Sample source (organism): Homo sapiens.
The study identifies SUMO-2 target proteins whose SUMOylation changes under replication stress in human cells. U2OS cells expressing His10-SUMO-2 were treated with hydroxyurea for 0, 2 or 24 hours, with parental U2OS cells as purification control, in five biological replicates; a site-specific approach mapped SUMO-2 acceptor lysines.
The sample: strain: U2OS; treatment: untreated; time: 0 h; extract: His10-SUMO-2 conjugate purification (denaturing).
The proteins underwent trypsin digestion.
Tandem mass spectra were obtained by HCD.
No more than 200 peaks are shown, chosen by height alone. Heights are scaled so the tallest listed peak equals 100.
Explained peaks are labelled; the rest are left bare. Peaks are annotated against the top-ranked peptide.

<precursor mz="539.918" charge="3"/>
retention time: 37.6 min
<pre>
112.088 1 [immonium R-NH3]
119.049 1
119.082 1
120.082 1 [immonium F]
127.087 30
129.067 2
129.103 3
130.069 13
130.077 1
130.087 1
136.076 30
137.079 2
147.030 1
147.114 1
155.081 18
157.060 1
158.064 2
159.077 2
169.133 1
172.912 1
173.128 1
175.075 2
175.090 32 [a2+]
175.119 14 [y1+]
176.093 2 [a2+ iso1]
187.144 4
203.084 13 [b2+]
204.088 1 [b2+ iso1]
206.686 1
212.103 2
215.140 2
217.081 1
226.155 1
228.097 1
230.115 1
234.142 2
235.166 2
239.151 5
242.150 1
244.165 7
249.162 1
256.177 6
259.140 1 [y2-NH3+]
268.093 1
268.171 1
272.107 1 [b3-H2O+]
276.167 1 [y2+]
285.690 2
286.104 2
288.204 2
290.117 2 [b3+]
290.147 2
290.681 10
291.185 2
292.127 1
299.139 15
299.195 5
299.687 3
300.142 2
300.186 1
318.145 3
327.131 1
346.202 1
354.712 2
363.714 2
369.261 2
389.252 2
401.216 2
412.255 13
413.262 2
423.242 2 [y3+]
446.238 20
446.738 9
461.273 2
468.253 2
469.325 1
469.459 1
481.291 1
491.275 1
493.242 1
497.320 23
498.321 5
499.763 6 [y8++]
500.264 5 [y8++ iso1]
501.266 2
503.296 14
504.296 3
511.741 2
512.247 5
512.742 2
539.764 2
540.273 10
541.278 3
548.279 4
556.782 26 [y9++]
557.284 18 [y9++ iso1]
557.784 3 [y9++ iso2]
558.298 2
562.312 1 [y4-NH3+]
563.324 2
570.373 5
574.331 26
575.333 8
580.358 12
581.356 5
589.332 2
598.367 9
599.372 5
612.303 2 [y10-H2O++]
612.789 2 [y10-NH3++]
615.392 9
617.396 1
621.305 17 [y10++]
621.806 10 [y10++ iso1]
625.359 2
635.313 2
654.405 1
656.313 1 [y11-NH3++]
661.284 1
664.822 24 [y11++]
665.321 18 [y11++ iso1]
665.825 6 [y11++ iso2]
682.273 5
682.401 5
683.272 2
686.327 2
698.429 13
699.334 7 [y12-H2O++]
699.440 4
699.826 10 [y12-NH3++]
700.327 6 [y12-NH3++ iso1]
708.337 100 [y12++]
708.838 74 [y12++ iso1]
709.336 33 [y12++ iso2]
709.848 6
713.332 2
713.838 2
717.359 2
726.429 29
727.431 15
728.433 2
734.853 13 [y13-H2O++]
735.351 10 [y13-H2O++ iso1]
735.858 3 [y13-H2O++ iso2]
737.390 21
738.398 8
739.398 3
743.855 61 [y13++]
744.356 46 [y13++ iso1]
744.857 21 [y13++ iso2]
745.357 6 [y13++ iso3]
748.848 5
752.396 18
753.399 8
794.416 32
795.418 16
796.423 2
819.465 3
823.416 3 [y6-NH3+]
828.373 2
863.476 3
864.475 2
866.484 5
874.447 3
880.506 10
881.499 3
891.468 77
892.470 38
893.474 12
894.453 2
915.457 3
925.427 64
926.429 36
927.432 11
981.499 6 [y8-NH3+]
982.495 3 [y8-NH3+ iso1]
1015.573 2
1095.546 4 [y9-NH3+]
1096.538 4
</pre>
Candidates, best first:
* MASSENGTNFRFTR (almost certain, 99%)
PTMs: none
Share of listed intensity explained: 40%
Cleavages seen: 9 of 13
Protein match: Sal-like protein 1 (SALL1, Q9NSC2)
Stretches of unproven order: G7-R11